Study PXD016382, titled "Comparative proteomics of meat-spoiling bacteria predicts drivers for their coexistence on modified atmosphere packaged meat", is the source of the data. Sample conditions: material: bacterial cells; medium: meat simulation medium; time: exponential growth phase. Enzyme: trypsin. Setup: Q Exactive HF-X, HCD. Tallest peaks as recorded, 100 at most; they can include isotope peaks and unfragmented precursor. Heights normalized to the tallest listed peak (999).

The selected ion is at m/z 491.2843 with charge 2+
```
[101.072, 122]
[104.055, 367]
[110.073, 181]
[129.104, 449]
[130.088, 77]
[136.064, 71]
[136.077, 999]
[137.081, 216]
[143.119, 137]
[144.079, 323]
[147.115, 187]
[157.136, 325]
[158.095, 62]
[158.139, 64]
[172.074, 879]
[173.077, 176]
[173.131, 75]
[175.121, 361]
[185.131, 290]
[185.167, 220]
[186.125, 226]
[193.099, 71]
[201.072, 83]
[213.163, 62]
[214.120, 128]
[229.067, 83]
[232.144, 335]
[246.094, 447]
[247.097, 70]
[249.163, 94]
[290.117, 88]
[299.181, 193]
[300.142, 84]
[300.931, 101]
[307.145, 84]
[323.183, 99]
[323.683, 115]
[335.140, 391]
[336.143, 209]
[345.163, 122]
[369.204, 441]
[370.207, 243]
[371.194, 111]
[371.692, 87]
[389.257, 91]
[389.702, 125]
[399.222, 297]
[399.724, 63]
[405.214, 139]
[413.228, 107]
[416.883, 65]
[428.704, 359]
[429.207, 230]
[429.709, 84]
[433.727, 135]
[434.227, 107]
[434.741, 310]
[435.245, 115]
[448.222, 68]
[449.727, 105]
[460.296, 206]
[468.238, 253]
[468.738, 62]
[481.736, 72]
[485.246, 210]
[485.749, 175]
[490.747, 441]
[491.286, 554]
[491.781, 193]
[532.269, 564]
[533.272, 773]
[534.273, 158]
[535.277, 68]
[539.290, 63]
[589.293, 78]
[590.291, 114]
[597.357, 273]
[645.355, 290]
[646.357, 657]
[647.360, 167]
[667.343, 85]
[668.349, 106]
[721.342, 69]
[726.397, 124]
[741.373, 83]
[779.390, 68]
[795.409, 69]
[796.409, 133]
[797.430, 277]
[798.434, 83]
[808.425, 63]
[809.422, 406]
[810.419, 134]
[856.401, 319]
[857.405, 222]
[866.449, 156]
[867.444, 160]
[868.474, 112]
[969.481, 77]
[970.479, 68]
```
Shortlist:
* LAAEHALTR (0.99)
Modifications: none | Formula: C42H72N14O13 | Theoretical neutral mass: 980.5403 Da | Matched intensity: 20% | Cleavages seen: 7 of 8 | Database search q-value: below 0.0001 | From protein: Energy-coupling factor transporter ATP-binding protein EcfA2 (C122C_0223, A0A9Q3SXX6) | Taxon: Leuconostoc gasicomitatum | Order taken from the database: L7-T8
Marked peaks: 175.121 is y1 +R; 389.257 is y3 +LT; 460.296 is y4 +A; 597.357 is y5 +H; 299.181 is y5(2+); 726.397 is y6 +E; 797.430 is y7 +A; 399.222 is y7(2+); 868.474 is y8 +A; 434.741 is y8(2+); 185.131 is b2 +LA; 158.095 is y1-17; 157.136 is a2; 491.286 is parent(2+); 110.073 is imm(H); 158.139 is a2 M+1; 399.724 is y7(2+) M+1; 435.245 is y8(2+) M+1; 798.434 is y7 M+1